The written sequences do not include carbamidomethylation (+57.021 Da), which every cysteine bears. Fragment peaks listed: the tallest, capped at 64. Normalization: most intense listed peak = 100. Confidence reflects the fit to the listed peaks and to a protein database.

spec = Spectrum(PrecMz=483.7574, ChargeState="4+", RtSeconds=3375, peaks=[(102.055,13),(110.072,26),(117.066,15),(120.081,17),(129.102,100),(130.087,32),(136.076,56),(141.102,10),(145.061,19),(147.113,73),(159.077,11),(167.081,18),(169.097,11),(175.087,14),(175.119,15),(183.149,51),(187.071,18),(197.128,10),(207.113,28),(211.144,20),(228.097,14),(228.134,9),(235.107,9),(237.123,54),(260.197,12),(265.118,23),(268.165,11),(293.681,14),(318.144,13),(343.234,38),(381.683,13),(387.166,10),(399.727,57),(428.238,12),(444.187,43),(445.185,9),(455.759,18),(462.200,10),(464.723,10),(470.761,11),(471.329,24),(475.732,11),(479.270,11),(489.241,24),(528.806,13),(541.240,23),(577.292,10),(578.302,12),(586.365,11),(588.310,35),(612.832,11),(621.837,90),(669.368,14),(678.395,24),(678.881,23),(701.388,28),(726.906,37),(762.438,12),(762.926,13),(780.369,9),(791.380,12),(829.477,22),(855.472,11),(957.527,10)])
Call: GSTYAPIGEVQKDDKPVK
Assignment confidence: 99%
Calculated mass: 1931.0000 Da
Cleavages seen: 11 of 17
From protein: Sarcoplasmic/endoplasmic reticulum calcium ATPase 2 (Atp2a2, O55143)
Residues: 386-403
Fragment ions: y1-18 = 129.102; y11(2+) = 621.837; y1 = 147.113; immonium Y = 136.076; y3 = 343.234; y13(2+) = 726.906; y1-17 = 130.087; y6 = 701.388; y4 = 471.329; y7 = 829.477; b2 = 145.061; a2 = 117.066; b3-18 = 228.097; y5(2+) = 293.681; y12-18(2+) = 669.368; immonium E = 102.055; y9(2+) = 528.806; internal PIG = 268.165; y11-18(2+) = 612.832; y8-17(2+) = 470.761; y8(2+) = 479.270; y8 = 957.527; b5-18 = 462.200

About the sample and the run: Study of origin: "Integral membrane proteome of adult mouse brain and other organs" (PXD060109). The sample is from Mus musculus. Conditions of this sample: genotype: wild type; material: heart; extract: integral membrane fraction (carbonate-extracted); time: adult. Protein cleavage by trypsin.